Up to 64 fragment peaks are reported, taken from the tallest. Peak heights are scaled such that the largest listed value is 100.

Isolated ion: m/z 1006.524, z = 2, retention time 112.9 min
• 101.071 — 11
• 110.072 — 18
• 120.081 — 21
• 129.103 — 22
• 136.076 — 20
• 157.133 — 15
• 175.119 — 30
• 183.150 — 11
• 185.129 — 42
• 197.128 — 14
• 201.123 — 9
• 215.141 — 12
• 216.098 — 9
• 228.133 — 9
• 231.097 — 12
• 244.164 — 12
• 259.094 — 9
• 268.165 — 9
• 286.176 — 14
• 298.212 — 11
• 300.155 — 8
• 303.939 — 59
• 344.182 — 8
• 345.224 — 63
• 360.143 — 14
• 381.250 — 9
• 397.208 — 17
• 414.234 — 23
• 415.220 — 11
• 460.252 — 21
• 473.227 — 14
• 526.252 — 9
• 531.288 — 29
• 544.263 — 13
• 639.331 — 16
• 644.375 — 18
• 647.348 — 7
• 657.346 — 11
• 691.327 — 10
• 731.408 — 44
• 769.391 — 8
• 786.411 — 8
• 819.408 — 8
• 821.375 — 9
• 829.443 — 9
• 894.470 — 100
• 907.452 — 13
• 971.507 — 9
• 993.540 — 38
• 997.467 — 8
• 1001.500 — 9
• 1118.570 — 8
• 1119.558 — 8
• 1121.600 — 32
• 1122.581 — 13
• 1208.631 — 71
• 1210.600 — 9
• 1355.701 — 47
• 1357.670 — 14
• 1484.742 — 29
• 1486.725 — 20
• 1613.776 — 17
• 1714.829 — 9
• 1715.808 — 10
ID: IALTEEFSQVYSLADGIR [0.99]
Modified residues: none | Molecular formula: C90H142N22O30 | Theoretical neutral mass: 2011.0262 Da | Share of listed intensity explained: 72% | Bond coverage: 15 of 17 | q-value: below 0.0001 | Species: Mus musculus | Measured neutral mass: 2011.033 Da
Ions assigned: 101.07 (immonium Q) | 120.08 (immonium F) | 136.08 (immonium Y) | 157.13 (a2) | 175.12 (y1) | 185.13 (b2) | 197.13 (LT-H2O internal) | 201.12 (SL internal) | 215.14 (LT internal) | 216.10 (SQ internal) | 228.13 (QV internal) | 231.10 (TE internal) | 259.09 (EE internal) | 268.17 (ALT-H2O internal) | 286.18 (ALT internal) | 298.21 (b3) | 300.16 (LAD internal) | 344.18 (LTE internal) | 345.22 (y3) | 360.14 (TEE internal) | 381.25 (b4-H2O) | 415.22 (ALTE internal) | 460.25 (y4) | 473.23 (LTEE internal) | 531.29 (y5) | 639.33 (b6-H2O) | 644.38 (y6) | 657.35 (b6) | 731.41 (y7) | 786.41 (b7-H2O) | 894.47 (y8) | 993.54 (y9) | 1001.50 (b9-H2O) | 1118.57 (b10) | 1121.60 (y10) | 1208.63 (y11) | 1355.70 (y12) | 1484.74 (y13) | 1613.78 (y14) | 1714.83 (y15)

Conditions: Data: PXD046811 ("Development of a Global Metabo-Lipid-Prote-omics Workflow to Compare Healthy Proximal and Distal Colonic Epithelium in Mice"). Species sampled: Mus musculus. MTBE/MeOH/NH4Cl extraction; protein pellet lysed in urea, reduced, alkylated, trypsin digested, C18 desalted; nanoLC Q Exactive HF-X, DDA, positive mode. Sample conditions: genotype: wild type; health: healthy. Digested with trypsin. Measured on Q Exactive HF-X (HCD).